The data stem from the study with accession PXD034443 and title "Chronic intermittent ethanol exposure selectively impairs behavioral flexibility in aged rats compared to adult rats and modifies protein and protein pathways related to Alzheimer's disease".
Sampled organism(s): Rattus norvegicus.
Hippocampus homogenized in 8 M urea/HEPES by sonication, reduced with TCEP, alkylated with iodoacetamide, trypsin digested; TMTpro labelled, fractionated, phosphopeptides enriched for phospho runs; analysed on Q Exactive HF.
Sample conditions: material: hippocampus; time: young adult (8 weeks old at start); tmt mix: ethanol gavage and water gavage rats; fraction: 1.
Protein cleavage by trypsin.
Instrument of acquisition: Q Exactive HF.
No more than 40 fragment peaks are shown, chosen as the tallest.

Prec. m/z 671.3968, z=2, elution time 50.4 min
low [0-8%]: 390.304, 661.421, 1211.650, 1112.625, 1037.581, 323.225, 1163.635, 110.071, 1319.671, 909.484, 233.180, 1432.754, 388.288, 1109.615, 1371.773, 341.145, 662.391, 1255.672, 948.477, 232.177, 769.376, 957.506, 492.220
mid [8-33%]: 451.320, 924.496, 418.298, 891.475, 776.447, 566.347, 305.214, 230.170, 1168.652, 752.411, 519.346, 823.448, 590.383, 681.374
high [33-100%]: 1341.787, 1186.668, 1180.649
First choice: (tmtpro)-LTAADDK(tmtpro)
Chance of being right: 99%
Not ruled out: -
Molecular formula: C46[13C]14H102N10[15N]4O19
Theoretical neutral mass: 1340.7797 Da
Intensity explained: 53%
Protein: GTPase activating protein and VPS9 domains 1 (Gapvd1, A0A8I5Y674)
Position in protein: 1254-1260
Observed mass: 1340.779 Da
Annotation: y1 451.320 | y2 566.347 | y3 681.374 | y4 752.411 | y5 823.448 | y6 924.496 | b1 418.298 | b2 519.346 | b3 590.383 | b4 661.421 | b5 776.447 | b6 891.475 | a1 390.304 | precursor-H2O++ 662.391 | precursor 1341.787 | tag ion 305.214